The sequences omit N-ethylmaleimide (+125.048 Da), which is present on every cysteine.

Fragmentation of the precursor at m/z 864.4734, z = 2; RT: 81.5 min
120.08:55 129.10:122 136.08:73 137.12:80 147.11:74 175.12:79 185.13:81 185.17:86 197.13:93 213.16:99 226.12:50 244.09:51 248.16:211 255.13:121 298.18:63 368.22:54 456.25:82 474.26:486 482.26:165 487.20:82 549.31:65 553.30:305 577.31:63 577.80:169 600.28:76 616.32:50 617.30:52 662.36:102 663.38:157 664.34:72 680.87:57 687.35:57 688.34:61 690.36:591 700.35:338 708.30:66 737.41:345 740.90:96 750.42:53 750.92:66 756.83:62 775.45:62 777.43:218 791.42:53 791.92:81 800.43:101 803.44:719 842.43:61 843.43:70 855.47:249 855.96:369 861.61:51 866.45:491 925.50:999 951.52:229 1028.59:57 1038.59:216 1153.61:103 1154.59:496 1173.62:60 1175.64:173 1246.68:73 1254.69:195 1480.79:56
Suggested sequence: [+26.0157]-LDLNAHIPKPEPETK
Certainty: very likely, 85%
Mods: an acetaldehyde adduct on the N-terminus
Calculated monoisotopic mass: 1726.9254 Da
Precursor mass error: +4.0 ppm
Backbone bonds with an ion: 10 of 14
Order taken from the database: L1-D2, P8-K9, P10-E11, P12-E13
Fragment ions:
925.50  y8
803.44  b7
690.36  b6
474.26  y4
855.96  parent-NH3²⁺
737.41  y13²⁺
700.35  y6
553.30  b5
855.47  parent-H2O²⁺
1038.59  y9
248.16  y2
1254.69  b11
1175.64  y10
482.26  b4
129.10  y1-H2O
255.13  b2
662.36  a6
740.90  b13²⁺
456.25  y4-H2O
791.92  b14²⁺ iso1
147.11  y1
1246.68  y11
775.45  a7
1028.59  b9
680.87  y12²⁺
1480.79  b13
368.22  b3
791.42  b14²⁺

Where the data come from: The biological source of the sample is Drosophila melanogaster. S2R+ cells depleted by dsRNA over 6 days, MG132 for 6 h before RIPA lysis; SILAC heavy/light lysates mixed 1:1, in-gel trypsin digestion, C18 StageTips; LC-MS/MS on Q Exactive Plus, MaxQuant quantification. The sample: strain: S2R+; material: cells; silac mix: Hakai knockdown (heavy) vs lacZ control knockdown (light), forward. Digestion protease: trypsin. Spectra were acquired by HCD fragmentation; the instrument was Q Exactive Plus.